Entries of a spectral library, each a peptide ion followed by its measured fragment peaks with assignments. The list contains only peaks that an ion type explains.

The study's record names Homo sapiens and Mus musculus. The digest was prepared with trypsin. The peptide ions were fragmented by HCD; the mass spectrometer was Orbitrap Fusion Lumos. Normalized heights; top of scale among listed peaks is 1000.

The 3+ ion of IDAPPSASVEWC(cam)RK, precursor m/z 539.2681
• 141.102 56 "int AP-CO"
• 147.113 15 "y_1"
• 157.097 10 "int PS-CO"
• 159.077 10 "int SA"
• 169.097 44 "int AP"
• 185.092 14 "int PS"
• 201.124 103 "a_2"
• 229.119 266 "b_2"
• 282.145 19 "b_3-H2O"
• 284.125 12 "int DAP"
• 300.156 51 "b_3"
• 353.183 12 "int APPS"
• 439.553 148 "y_11^3+"
• 440.215 11 "int PPSAS"
• 463.245 19 "y_3"
• 518.256 20 "y_8^2+"
• 561.773 39 "y_9^2+"
• 601.294 18 "y_10-H2O^2+"
• 610.299 414 "y_10^2+"
• 649.325 45 "y_4"
• 650.318 38 "y_11-NH3^2+"
• 658.825 1000 "y_11^2+"
• 685.339 11 "y_12-H2O^2+"
• 694.344 227 "y_12^2+"
• 742.852 22 "y_13-H2O^2+"
• 743.353 24 "y_13-H2O^2+ isotope"
• 751.857 147 "y_13^2+"
• 778.367 54 "y_5"
• 877.435 29 "y_6"
• 964.466 75 "y_7"
• 1035.504 44 "y_8"
• 1122.535 66 "y_9"
• 1219.589 257 "y_10"
• 1316.641 11 "y_11"
Est. probability: 99%

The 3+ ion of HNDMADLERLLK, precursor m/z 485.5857
• 147.112 748 "y_1"
• 199.180 531 "int LL-CO"
• 227.175 138 "int LL"
• 230.077 226 "int ND"
• 235.082 112 "b_2-NH3"
• 252.109 405 "b_2"
• 260.197 181 "y_2"
• 265.195 111 "y_4^2+"
• 349.126 96 "b_3-H2O"
• 361.118 84 "int NDM"
• 367.136 487 "b_3"
• 386.258 806 "y_6^2+"
• 443.771 110 "y_7^2+"
• 479.583 90 "parent-H2O^3+"
• 479.912 127 "parent-NH3^3+"
• 498.176 610 "b_4"
• 529.381 164 "y_4"
• 541.738 788 "b_9^2+"
• 544.809 156 "y_9^2+"
• 569.214 324 "b_5"
• 589.769 74 "b_10-NH3^2+"
• 598.280 797 "b_10^2+"
• 602.323 221 "y_10^2+"
• 640.414 125 "y_5-H2O"
• 641.399 82 "y_5-NH3"
• 646.313 128 "b_11-NH3^2+"
• 654.821 864 "b_11^2+"
• 658.424 535 "y_5"
• 659.345 622 "y_11^2+"
• 684.240 1000 "b_6"
• 771.508 376 "y_6"
• 886.534 556 "y_7"
• 957.571 368 "y_8"
• 1088.612 104 "y_9"
Est. probability: 99%

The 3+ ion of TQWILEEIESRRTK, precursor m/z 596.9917
• 147.113 17 "y_1"
• 159.092 27 "immonium W"
• 202.119 21 "a_2"
• 212.103 39 "b_2-H2O"
• 230.114 282 "b_2"
• 416.194 52 "b_3"
• 445.265 16 "y_7^2+"
• 509.786 36 "y_8^2+"
• 574.308 65 "y_9^2+"
• 590.988 14 "parent-H2O^3+"
• 591.320 33 "parent-NH3^3+"
• 622.338 16 "y_10-NH3^2+"
• 630.849 226 "y_10^2+"
• 678.881 13 "y_11-NH3^2+"
• 687.392 294 "y_11^2+"
• 771.424 29 "y_12-H2O^2+"
• 771.920 73 "y_12-NH3^2+"
• 780.431 1000 "y_12^2+"
• 835.947 68 "y_13-NH3^2+"
• 844.460 24 "y_13^2+"
Est. probability: 99%